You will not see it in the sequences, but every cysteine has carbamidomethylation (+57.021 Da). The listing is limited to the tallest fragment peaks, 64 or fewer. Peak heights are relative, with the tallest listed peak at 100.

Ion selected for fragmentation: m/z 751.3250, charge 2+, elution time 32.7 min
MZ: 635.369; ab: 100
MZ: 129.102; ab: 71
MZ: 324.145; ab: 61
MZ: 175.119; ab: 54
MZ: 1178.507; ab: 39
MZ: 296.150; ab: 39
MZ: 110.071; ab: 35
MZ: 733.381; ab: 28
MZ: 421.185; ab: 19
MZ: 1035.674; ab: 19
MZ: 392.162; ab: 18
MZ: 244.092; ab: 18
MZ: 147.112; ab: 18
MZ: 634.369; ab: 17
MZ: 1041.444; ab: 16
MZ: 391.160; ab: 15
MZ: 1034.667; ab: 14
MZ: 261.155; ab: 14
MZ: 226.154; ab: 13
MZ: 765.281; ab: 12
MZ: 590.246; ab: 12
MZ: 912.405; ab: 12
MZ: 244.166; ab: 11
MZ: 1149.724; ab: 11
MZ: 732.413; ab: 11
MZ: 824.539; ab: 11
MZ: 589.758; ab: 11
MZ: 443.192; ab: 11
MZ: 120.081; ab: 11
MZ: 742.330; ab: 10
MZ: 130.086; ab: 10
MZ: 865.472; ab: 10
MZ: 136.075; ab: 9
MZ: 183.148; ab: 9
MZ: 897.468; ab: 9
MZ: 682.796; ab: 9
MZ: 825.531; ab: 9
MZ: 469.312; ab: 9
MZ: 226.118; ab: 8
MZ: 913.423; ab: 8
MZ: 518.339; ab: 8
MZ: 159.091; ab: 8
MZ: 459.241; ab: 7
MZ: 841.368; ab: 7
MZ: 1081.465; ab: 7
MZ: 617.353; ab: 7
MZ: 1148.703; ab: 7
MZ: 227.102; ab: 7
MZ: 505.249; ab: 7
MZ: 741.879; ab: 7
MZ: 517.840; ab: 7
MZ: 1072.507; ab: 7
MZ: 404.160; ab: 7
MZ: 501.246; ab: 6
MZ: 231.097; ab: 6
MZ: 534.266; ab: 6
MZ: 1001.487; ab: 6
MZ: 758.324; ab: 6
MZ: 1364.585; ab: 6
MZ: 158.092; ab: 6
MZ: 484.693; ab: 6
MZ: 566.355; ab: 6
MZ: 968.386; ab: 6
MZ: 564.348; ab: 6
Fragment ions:
110.071  immonium H
120.081  immonium F
129.102  y1-H2O
130.086  y1-NH3
147.112  y1
159.091  immonium W
261.155  y2
296.150  a2
324.145  b2
404.160  y3-NH3
421.185  y3
443.192  b3-H2O
484.693  b7²⁺
534.266  y4
589.758  y9²⁺
590.246  b4
682.796  y10²⁺
841.368  y6
912.405  y7
968.386  b7
1041.444  y8
1081.465  b8
1178.507  y9
1364.585  y10
Likeliest peptide: HWHEACFLCNK
Probability correct: 99%
Lower-ranked matches: -
Elemental formula: C66H92N20O17S2 | Precursor error: -2.4 ppm | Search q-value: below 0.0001 | Neutral mass: 1500.635 Da

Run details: The material is from Nasonia vitripennis. The peptides result from digestion with trypsin. Analysis was carried out on Q Exactive HF.